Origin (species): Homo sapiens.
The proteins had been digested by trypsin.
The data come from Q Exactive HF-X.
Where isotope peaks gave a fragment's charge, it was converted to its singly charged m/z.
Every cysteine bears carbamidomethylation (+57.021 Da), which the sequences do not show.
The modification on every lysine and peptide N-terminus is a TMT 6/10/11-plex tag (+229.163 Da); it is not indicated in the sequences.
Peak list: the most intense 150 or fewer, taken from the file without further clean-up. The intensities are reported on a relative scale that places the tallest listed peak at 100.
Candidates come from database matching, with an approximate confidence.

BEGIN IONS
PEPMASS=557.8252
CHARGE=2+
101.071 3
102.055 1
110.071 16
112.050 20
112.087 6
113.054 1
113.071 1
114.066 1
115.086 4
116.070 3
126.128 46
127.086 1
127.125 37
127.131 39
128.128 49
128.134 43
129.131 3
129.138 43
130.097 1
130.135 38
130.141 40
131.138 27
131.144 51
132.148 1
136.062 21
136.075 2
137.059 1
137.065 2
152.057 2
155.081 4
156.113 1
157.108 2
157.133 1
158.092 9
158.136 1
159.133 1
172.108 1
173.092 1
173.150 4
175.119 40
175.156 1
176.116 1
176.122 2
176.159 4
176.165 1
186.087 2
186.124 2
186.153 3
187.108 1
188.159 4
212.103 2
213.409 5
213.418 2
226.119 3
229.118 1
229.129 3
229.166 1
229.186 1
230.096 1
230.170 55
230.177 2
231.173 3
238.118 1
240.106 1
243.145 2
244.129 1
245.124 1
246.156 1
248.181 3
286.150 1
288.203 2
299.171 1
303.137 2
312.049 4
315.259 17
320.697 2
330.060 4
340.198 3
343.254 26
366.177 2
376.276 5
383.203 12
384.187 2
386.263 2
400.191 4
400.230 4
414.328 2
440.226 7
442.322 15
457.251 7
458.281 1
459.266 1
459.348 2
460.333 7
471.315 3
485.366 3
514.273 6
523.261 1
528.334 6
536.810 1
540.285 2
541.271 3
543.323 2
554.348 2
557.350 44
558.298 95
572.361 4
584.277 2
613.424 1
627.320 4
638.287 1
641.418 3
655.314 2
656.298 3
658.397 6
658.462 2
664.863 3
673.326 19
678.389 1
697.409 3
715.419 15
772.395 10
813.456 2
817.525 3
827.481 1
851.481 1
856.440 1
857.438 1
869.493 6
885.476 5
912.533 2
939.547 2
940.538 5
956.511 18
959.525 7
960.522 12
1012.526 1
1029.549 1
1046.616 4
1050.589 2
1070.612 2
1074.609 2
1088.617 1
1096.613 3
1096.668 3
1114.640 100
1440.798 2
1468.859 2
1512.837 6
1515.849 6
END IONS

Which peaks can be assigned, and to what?
R-17 immonium	112.087
tag reporter	126.128
tag reporter	127.125
tag reporter	127.131
tag reporter	128.128
tag reporter	128.134
tag reporter	129.131
tag reporter	129.138
tag reporter	130.135
tag reporter	130.141
tag reporter	131.138
tag reporter	131.144
tag reporter+i	132.148
y1-18	157.108
y1-17	158.092
y1	175.119
y1+i	176.122
int GPG	212.103
int PGA	226.119
y5(2+)	229.129
cleaved tag	230.170
cleaved tag+i	231.173
y2	246.156
y3-17	286.150
a1	315.259
b1	343.254
y4-17	383.203
y4	400.230
a2	414.328
y5-17	440.226
b2	442.322
y5	457.251
y6-18	540.285
y6-17	541.271
y7-18	655.314
y7-17	656.298
b4	658.397
y7	673.326
b5-18	697.409
b5	715.419
y8	772.395
b7-18	851.481
b7	869.493
a8	912.533
b8	940.538
parent	1114.640

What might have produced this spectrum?
- LVDTGPGAR: 0.95

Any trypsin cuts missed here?
The peptide contains none.

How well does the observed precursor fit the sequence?
Expected m/z 557.8245; deviation +1.2 ppm.